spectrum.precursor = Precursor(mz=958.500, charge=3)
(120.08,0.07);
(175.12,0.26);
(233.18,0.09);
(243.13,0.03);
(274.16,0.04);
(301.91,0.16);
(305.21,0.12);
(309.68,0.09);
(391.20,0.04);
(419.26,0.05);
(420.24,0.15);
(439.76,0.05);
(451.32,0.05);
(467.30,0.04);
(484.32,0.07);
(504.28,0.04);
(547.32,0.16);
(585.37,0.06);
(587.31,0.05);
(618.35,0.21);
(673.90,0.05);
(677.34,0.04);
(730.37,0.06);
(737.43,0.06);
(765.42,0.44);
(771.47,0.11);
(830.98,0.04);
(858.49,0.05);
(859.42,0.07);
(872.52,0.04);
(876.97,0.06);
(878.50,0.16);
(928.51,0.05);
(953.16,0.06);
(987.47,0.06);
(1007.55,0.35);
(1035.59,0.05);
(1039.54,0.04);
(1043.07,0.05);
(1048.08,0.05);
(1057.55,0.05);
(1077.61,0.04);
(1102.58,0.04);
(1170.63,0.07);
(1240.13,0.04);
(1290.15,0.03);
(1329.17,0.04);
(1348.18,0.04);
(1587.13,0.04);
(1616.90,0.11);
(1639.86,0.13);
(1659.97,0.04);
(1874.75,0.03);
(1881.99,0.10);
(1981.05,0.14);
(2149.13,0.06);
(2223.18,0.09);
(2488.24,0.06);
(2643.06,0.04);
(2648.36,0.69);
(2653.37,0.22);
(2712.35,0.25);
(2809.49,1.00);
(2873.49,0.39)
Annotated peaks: immonium F 120.08, y1 175.12, tag ion 305.21, y3 391.20, b1 420.24, y5-CH4SO 587.31, b3 730.37, b4 859.42, b9 2+ 876.97, y8-CH4SO 928.51, b5 987.47, y9-CH4SO 1057.55, y10-CH4SO 1170.63, b8 1639.86, b10 1881.99, b11 1981.05, b13 2223.18, prec 2873.49
Best candidate: [TMTpro]-DYFEQYGK[TMTpro]IEVIEIM[Oxidation]TDR (prob. 0.99)
Modifications: a TMTpro tag on the N-terminus, a TMTpro tag on K8 and oxidation on M15
Theoretical neutral mass: 2872.4814 Da
Intensity explained: 26%
Order not fixed by the main ion series: Y2-F3, Y6-K8, I12-E13, I14-M15, T16-D17

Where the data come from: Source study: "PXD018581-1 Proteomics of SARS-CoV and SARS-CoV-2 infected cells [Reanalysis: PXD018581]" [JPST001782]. Recorded for this sample: organism: Homo sapiens; strain: H1299; material: cells. Enzymatic digestion was performed using trypsin. Instrument for these spectra: Q Exactive HF-X.